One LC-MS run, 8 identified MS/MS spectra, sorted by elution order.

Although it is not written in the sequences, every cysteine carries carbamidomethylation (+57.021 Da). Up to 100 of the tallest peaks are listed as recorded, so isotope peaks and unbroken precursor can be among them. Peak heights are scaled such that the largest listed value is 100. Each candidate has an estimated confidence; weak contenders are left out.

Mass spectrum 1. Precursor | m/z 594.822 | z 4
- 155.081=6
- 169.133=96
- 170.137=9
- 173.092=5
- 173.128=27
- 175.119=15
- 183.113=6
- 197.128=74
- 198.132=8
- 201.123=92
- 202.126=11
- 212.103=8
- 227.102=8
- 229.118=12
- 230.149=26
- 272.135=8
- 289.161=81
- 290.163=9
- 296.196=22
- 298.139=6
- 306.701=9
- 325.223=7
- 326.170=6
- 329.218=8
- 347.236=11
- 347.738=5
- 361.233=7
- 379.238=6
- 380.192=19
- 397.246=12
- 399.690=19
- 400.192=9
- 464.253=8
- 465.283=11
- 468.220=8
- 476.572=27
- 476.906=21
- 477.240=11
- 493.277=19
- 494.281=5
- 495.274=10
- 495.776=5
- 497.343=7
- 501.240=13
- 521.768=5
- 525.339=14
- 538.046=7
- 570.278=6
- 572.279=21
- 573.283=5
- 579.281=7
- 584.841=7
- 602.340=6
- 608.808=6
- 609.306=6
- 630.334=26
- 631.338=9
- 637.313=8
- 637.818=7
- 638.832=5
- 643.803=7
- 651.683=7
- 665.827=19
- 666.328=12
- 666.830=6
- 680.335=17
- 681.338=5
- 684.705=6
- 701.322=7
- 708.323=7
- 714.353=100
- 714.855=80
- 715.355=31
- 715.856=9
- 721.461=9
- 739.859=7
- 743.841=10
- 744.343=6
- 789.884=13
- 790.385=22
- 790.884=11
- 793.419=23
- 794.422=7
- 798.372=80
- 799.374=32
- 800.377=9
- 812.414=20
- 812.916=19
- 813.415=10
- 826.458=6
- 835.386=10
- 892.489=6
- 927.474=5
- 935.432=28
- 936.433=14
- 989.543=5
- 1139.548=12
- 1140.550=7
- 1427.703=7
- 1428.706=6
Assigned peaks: y1 at 175.12; y2 at 289.16; y4 at 501.24; y5 at 572.28; y6 at 701.32; y7 at 798.37; y7++ at 399.69; y8 at 935.43; y8++ at 468.22; y11++ at 608.81; y12++ at 637.31; y13++ at 665.83; y14 at 1427.70; y14++ at 714.35; y14+++ at 476.57; y16++ at 812.41; b2 at 229.12; b3 at 326.17; b18+++ at 602.34; y2-NH3 at 272.14; a2 at 201.12; PG internal at 155.08; PV-CO internal at 169.13; PV internal at 197.13; PGG internal at 212.10; PE internal at 227.10; TK internal at 230.15; PVV internal at 296.20; PEA internal at 298.14; KPV internal at 325.22; VTK internal at 329.22; PGGPA internal at 380.19; PVVT internal at 397.25; PGGPAI internal at 493.28; PVVTK internal at 525.34; PV-CO internal iso1 at 170.14; PV internal iso1 at 198.13; a2 iso1 at 202.13; y2 iso1 at 290.16; y7++ iso1 at 400.19; y14+++ iso1 at 476.91; y14+++ iso2 at 477.24; PGGPAI internal iso1 at 494.28; y5 iso1 at 573.28; y11++ iso1 at 609.31; y12++ iso1 at 637.82; y13++ iso1 at 666.33; y13++ iso2 at 666.83; y14++ iso1 at 714.86; y14++ iso2 at 715.36; y14++ iso3 at 715.86; y7 iso1 at 799.37; y7 iso2 at 800.38; y16++ iso1 at 812.92; y16++ iso2 at 813.42; y8 iso1 at 936.43; y14 iso1 at 1428.71
Peptide call: DLPVVTKPVPGGPAIHPEAPDNR
Estimated confidence: 99%

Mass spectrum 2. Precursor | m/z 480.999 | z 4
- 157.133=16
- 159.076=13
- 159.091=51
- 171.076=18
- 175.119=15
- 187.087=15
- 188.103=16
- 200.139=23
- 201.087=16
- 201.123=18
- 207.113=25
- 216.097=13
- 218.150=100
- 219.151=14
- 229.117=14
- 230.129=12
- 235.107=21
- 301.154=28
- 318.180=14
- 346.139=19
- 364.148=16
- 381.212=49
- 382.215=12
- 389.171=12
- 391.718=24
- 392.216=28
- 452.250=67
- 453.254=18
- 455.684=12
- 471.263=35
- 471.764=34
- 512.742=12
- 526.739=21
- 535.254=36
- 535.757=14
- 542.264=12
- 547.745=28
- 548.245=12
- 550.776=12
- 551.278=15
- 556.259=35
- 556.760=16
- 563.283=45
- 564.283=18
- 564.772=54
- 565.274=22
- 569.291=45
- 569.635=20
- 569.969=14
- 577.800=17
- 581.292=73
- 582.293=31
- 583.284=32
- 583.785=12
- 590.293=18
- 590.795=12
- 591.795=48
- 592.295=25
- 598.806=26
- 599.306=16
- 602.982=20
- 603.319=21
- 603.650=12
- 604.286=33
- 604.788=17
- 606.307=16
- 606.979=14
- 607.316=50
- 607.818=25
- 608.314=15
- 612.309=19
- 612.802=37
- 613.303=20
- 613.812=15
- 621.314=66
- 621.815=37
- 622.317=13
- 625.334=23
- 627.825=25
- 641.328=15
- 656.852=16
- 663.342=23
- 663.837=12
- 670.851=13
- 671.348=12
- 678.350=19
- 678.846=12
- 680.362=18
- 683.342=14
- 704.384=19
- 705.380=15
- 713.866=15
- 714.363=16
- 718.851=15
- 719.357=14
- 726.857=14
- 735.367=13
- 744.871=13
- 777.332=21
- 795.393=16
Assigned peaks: y2 at 218.15; y3 at 381.21; y4 at 452.25; y5 at 581.29; y6 at 680.36; y16+++ at 602.98; b2 at 216.10; b10++ at 564.77; b11++ at 621.31; b12++ at 670.85; b13++ at 735.37; y2-H2O at 200.14; y2-NH3 at 201.12; y5-H2O at 563.28; b10-NH3++ at 556.26; b11-H2O++ at 612.31; b11-NH3++ at 612.80; b13-NH3++ at 726.86; a2 at 188.10; EAY-H2O internal at 346.14; EAY internal at 364.15; y2 iso1 at 219.15; y3 iso1 at 382.22; y4 iso1 at 453.25; b10-NH3++ iso1 at 556.76; y5-H2O iso1 at 564.28; b10++ iso1 at 565.27; y5 iso1 at 582.29; y16+++ iso1 at 603.32; y16+++ iso2 at 603.65; b11-NH3++ iso1 at 613.30; b11++ iso1 at 621.82; b11++ iso2 at 622.32; b12++ iso1 at 671.35
Peptide call: NTGRDEDRIALVEAYAK
Estimated confidence: 99%

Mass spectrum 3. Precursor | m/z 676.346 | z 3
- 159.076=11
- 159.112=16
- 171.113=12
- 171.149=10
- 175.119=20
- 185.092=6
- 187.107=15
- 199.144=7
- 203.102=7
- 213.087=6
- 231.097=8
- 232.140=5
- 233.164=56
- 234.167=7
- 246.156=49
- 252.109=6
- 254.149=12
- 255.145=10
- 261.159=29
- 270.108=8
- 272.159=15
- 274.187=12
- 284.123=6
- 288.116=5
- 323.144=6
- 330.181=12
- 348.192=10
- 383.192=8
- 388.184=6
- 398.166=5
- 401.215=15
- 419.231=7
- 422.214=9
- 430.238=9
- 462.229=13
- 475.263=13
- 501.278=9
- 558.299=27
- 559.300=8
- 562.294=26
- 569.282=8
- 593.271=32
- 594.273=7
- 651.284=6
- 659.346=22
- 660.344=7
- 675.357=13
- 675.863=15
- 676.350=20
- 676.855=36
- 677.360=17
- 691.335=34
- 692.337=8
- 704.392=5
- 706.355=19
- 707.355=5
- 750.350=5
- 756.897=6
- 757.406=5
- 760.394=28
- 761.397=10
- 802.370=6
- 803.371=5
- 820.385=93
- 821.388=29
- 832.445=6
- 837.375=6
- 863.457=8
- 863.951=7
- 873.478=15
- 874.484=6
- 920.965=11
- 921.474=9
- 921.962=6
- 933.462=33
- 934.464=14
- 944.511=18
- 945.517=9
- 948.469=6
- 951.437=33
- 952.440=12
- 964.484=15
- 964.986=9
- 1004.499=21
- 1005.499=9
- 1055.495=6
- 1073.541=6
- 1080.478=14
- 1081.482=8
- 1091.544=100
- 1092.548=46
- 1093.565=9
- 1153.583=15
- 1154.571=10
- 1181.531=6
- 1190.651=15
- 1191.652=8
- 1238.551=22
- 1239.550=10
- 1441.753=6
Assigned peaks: y1 at 175.12; y4 at 430.24; y5 at 501.28; y6 at 558.30; y7 at 659.35; y7++ at 330.18; y8 at 760.39; y9 at 873.48; y10 at 944.51; y12 at 1190.65; y15 at 1441.75; y16++ at 756.90; y19++ at 863.46; y20++ at 920.97; y21++ at 964.48; b2 at 187.11; b10 at 837.38; y2-NH3 at 255.15; b3-H2O at 284.12; b5-H2O at 398.17; a2 at 159.11; precursor+++ at 676.35; GGH internal at 252.11; AGGH internal at 323.14; y6 iso1 at 559.30; y7 iso1 at 660.34; y8 iso1 at 761.40; y19++ iso1 at 863.95; y9 iso1 at 874.48; y20++ iso1 at 921.47; y10 iso1 at 945.52; y21++ iso1 at 964.99; y12 iso1 at 1191.65
Peptide call: VSDGGVAGGHVFALTTGASAPR
Estimated confidence: 99%

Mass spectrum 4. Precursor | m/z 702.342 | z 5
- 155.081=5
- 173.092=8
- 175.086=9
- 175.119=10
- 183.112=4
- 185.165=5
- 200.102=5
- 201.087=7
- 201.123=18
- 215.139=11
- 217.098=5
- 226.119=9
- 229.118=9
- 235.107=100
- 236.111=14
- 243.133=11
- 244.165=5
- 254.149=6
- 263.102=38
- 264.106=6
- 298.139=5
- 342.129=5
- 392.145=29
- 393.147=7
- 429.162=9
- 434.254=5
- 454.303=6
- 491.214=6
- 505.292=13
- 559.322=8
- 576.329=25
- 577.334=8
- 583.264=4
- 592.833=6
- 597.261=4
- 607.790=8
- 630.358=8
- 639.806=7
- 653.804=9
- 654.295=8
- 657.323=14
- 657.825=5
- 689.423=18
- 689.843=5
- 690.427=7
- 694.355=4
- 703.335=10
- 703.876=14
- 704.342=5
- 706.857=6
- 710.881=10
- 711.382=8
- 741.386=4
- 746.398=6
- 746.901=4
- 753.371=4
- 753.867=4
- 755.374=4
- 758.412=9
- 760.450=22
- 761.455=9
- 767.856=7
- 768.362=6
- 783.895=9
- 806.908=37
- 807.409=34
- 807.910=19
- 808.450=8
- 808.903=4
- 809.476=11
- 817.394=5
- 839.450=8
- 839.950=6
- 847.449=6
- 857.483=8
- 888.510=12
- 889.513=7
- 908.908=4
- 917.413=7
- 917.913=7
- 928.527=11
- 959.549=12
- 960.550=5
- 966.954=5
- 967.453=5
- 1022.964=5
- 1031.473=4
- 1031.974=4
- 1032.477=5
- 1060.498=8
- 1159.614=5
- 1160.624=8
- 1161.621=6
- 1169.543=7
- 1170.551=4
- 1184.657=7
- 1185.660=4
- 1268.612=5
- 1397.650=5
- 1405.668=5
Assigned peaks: y1 at 175.12; y3 at 434.25; y4 at 505.29; y5 at 576.33; y7 at 760.45; y8 at 888.51; y9 at 959.55; y11 at 1184.66; y11++ at 592.83; y15++ at 806.91; b2 at 263.10; b3 at 392.15; b4 at 491.21; a2 at 235.11; GP internal at 155.08; QA internal at 200.10; EV-CO internal at 201.12; IT internal at 215.14; PQ internal at 226.12; EV internal at 229.12; IE internal at 243.13; PED internal at 342.13; PEDS internal at 429.16; a2 iso1 at 236.11; b2 iso1 at 264.11; b3 iso1 at 393.15; y5 iso1 at 577.33; y7 iso1 at 761.46; y15++ iso1 at 807.41; y15++ iso2 at 807.91; y8 iso1 at 889.51; y9 iso1 at 960.55; y11 iso1 at 1185.66
Peptide call: DFEVIEGGPDRDITDHVPEDSPQAQALAAMKR
Estimated confidence: 90%

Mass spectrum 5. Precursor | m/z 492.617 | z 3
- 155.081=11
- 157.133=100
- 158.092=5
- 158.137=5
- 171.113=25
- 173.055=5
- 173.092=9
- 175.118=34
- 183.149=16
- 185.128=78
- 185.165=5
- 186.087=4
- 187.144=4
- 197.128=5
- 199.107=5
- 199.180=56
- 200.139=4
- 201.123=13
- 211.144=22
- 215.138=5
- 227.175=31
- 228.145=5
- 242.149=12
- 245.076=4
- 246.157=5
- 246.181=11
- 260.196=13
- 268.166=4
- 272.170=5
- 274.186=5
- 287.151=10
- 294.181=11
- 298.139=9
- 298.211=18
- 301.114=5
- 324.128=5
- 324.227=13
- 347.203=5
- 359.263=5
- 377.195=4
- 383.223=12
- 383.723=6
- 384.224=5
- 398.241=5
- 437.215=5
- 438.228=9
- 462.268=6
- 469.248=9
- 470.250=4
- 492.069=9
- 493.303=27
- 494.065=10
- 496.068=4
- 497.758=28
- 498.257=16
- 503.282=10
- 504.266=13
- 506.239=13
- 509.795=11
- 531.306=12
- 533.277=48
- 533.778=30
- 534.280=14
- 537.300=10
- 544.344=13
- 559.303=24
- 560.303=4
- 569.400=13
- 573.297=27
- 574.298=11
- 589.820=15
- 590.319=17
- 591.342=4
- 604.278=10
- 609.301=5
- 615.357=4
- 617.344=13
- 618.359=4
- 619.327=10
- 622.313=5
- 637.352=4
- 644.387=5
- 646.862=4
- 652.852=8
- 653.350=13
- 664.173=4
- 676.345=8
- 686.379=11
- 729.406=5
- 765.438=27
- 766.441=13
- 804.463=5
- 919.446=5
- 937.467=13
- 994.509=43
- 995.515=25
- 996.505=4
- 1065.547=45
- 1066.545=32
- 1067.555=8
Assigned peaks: y2 at 294.18; y4 at 462.27; y6 at 765.44; y6++ at 383.22; y8++ at 469.25; y9 at 994.51; y9++ at 497.76; y10 at 1065.55; y10++ at 533.28; y11++ at 589.82; b2 at 185.13; b3 at 298.21; y12-H2O++ at 637.35; a2 at 157.13; AGG internal at 186.09; LAG internal at 242.15; AGGD internal at 301.11; a2 iso1 at 158.14; y6++ iso1 at 383.72; y6++ iso2 at 384.22; y9++ iso1 at 498.26; y10++ iso1 at 533.78; y10++ iso2 at 534.28; y11++ iso1 at 590.32; y6 iso1 at 766.44; y9 iso1 at 995.52; y10 iso1 at 1066.55; y10 iso2 at 1067.56
Peptide call: ALLLAGGDFRPAFK
Estimated confidence: 99%

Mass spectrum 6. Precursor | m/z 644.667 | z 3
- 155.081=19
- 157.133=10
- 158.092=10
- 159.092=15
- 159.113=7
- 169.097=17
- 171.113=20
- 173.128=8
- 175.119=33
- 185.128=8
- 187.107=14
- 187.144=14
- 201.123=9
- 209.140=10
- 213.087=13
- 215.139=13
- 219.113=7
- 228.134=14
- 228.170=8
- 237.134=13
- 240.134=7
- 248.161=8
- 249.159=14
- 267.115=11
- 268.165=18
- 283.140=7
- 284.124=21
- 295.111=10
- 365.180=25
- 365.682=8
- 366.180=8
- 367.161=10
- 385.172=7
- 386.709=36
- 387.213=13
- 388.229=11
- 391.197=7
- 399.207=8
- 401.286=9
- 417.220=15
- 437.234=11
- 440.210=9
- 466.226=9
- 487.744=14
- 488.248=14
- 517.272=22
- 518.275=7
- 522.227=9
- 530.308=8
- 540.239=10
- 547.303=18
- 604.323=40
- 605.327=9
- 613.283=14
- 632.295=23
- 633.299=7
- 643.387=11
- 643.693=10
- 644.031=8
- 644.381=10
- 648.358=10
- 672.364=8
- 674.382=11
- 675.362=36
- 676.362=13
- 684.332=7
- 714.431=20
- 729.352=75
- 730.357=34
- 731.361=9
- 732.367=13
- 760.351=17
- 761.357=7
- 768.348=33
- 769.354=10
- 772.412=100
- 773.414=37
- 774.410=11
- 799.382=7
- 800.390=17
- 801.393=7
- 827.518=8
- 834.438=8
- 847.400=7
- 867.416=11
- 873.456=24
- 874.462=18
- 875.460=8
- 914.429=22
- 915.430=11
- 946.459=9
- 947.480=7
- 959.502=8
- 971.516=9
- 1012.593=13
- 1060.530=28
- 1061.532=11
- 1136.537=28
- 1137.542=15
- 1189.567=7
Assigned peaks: y1 at 175.12; y5 at 547.30; y6 at 604.32; y7 at 675.36; y8 at 772.41; y8++ at 386.71; y9 at 873.46; y9++ at 437.23; b2 at 187.11; b8 at 799.38; b9 at 946.46; y1-NH3 at 158.09; y13-H2O++ at 672.36; b2-H2O at 169.10; a2 at 159.11; PAGG internal at 283.14; PGE internal at 284.12; PGET internal at 385.17; PGETVE internal at 613.28; y8++ iso1 at 387.21; y6 iso1 at 605.33; y7 iso1 at 676.36; y8 iso1 at 773.41; y9 iso1 at 874.46; y9 iso2 at 875.46
Peptide call: VSPGETVEFITPAGGAMLR
Estimated confidence: 99%
Apparently also in the isolation window: HVDSTLDVYMVKEPEWTDALTK, charge 4, m/z 645.07; its peaks: b2 at 237.13; y2 at 248.16; b5 at 540.24; y6 at 648.36; b7 at 768.35; y7 at 834.44; b8 at 867.42; y9 at 1060.53; y10 at 1189.57

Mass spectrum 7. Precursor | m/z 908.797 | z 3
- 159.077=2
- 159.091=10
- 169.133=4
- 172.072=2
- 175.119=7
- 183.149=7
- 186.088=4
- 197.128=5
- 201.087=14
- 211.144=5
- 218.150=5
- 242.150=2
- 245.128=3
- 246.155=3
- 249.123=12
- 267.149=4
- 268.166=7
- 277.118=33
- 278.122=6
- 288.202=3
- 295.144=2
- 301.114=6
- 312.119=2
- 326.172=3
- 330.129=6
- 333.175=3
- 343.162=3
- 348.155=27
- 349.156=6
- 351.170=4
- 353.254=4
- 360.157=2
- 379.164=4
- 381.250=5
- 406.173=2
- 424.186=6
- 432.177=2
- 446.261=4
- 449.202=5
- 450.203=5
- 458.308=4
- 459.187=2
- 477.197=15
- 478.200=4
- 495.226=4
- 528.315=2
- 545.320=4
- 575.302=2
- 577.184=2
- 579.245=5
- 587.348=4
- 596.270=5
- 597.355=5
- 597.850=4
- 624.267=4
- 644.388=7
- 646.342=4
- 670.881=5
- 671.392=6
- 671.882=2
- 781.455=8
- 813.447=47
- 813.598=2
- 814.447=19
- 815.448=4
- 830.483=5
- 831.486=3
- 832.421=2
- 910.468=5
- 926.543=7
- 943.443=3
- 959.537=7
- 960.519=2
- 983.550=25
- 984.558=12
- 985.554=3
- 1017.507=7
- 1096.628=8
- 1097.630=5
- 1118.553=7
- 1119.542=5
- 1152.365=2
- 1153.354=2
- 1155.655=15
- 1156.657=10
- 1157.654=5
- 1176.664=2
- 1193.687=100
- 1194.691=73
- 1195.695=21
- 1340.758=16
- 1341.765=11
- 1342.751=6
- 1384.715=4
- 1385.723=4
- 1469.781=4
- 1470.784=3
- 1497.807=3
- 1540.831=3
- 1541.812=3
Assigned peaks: y1 at 175.12; y2 at 246.16; y4 at 545.32; y5 at 644.39; y7 at 830.48; y8 at 959.54; y10 at 1155.66; y12 at 1384.72; y13 at 1497.81; b2 at 172.07; b3 at 301.11; b9 at 943.44; GAG internal at 186.09; LGA internal at 242.15; PVE internal at 326.17; LND internal at 343.16; Imm-W at 159.09; y7 iso1 at 831.49; y10 iso1 at 1156.66; y10 iso2 at 1157.65; y12 iso1 at 1385.72
Peptide call: NGEIEETGLGAGVLNDPVESVVWLAR
Estimated confidence: 99%
Apparently also in the isolation window: FEAEFPLGLPEELGLR, charge 2, m/z 908.98; its peaks: b2 at 277.12; y2 at 288.20; b3 at 348.16; y4 at 458.31; b4 at 477.20; y5 at 587.35; b5 at 624.27; y7 at 813.45; y9 at 983.55; y11 at 1193.69; y12 at 1340.76; y14 at 1540.83

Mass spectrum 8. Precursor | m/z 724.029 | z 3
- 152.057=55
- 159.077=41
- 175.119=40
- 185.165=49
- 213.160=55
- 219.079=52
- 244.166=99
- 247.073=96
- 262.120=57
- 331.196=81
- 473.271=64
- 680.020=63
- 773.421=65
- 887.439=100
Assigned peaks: y2 at 244.17; y3 at 331.20; y5 at 473.27; y9 at 887.44; b2 at 247.07; a2 at 219.08; AS internal at 159.08
Peptide call: MDTVFNLFTTLDDALAASPK
Estimated confidence: 90%

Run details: Organisms in this study: Alteromonas macleodii and Ruegeria pomeroyi DSS-3. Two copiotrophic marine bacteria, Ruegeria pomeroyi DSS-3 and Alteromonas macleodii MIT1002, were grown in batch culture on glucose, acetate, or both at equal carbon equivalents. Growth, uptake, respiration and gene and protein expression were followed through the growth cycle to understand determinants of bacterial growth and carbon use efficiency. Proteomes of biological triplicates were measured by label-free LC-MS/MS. Conditions of this sample: strain: DSS-3; material: cells; medium: acetate. Proteolysis: trypsin. Tandem mass spectra were obtained on Orbitrap Fusion.